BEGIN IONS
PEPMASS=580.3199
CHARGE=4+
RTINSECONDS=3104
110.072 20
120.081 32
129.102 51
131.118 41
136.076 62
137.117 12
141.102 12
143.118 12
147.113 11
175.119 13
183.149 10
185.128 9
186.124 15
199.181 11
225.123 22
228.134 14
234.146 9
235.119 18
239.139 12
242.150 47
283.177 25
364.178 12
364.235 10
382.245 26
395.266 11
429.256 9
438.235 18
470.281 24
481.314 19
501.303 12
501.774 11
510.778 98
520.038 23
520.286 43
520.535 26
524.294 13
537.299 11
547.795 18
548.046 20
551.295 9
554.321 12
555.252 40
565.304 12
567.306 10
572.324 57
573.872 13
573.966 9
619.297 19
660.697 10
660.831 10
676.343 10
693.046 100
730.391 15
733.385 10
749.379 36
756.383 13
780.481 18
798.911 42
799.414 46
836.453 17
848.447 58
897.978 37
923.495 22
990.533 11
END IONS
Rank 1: IQPGKVVVFIKPTC(+57.02)PYC(+57.02)RR (99%)
Mods: carbamidomethylation on C14 and carbamidomethylation on C17
Chemical formula: C105H172N30O25S2
Backbone bonds with an ion: 9 of 18
Protein: Glutaredoxin-1 (GLRX, P35754)
Location: 10-28
Precursor neutral mass: 2317.250 Da
Order taken from the database: I1-Q2, G4-K5, F9-I10, P12-R18
Assigned peaks:
693.05 → y17^3
136.08 → immonium Y
848.45 → y13^2
242.15 → b2
799.41 → y12^2 iso1
520.29 → y17^4 iso1
798.91 → y12^2
555.25 → y8^2
897.98 → y14^2
749.38 → y11^2
120.08 → immonium F
382.25 → internal PGKV
520.54 → y17^4 iso2
283.18 → internal PGK
520.04 → y17^4
225.12 → b2-NH3
481.31 → internal PGKVV
619.30 → y9^2
175.12 → y1
990.53 → y16^2
660.70 → y16^3

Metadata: The sample originates from Homo sapiens. Conditions of this sample: strain: Jurkat; extract: K-GG peptide immunoprecipitation; method: SILAC triple labelling (light/medium/heavy), basic reversed-phase fractionation; fraction: basic reversed-phase fraction 6. Digestion: trypsin. Fragmentation | HCD.